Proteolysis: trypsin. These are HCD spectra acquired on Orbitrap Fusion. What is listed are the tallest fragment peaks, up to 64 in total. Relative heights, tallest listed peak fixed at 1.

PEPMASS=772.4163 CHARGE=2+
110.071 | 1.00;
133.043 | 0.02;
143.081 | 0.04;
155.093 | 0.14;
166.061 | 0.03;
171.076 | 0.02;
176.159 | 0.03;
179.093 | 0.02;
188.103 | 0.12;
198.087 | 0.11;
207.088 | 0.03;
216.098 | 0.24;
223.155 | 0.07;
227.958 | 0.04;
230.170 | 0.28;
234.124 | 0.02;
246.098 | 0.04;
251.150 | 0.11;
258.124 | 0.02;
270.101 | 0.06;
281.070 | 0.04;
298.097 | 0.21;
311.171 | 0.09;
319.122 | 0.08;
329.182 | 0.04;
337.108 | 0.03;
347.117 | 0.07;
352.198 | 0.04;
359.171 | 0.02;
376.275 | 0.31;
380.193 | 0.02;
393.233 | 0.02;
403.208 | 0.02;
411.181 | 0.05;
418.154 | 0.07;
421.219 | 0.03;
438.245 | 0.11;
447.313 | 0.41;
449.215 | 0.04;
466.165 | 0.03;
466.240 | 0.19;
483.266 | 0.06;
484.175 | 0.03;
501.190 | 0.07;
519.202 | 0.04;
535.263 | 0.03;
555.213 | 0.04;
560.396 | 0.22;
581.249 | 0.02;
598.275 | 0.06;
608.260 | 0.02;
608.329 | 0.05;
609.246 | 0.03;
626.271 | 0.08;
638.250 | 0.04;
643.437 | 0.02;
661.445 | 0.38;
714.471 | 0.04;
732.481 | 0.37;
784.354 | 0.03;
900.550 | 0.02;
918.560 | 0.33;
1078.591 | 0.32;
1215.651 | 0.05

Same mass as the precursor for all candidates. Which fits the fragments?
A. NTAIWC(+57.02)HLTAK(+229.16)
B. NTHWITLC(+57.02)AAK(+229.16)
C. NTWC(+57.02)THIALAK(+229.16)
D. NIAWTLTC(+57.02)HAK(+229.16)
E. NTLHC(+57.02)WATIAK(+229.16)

E. Matched b and y ions stand at 4 for A, 3 for B, 4 for C, 2 for D and 13 for E.

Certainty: near certain, 99%
Fragment ions:
- 376.275: y1
- 447.313: y2
- 560.396: y3
- 661.445: y4
- 732.481: y5
- 918.560: y6
- 1078.591: y7
- 1215.651: y8
- 608.329: y8^2
- 216.098: b2
- 329.182: b3
- 466.240: b4
- 626.271: b5
- 643.437: y4-H2O
- 714.471: y5-H2O
- 900.550: y6-H2O
- 198.087: b2-H2O
- 311.171: b3-H2O
- 449.215: b4-NH3
- 608.260: b5-H2O
- 609.246: b5-NH3
- 188.103: a2
- 438.245: a4
- 598.275: a5
- 223.155: internal LH-CO
- 251.150: internal LH
- 258.124: internal WA
- 270.101: internal HC(+57.02)-CO
- 298.097: internal HC(+57.02)
- 319.122: internal C(+57.02)W-CO
- 347.117: internal C(+57.02)W
- 352.198: internal TLH
- 359.171: internal WAT
- 411.181: internal LHC(+57.02)
- 418.154: internal C(+57.02)WA
- 484.175: internal HC(+57.02)W
- 519.202: internal C(+57.02)WAT
- 555.213: internal HC(+57.02)WA
- 110.071: H immonium
- 133.043: C(cam) immonium
- 230.170: whole tag